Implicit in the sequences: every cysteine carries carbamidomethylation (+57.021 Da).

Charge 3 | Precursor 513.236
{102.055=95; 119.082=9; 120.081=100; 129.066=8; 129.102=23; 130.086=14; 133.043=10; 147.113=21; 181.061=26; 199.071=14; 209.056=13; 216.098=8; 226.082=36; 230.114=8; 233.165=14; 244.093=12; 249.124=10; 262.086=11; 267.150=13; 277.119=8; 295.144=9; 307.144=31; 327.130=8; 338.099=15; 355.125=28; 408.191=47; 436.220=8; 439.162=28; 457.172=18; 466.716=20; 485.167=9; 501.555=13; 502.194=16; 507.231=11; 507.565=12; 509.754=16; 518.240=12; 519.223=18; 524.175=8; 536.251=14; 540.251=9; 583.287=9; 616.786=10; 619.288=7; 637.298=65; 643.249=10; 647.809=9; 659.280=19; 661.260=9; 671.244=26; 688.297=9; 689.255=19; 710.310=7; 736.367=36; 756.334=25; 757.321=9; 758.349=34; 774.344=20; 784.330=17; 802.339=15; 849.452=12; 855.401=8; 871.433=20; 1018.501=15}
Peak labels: nothing assigned
Possible identities: no peptide assigned
Precursor neutral mass: 1536.686 Da

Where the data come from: Sample from Mus musculus. Sample details: material: blood plasma. The sample was digested using trypsin. Dissociation method: HCD.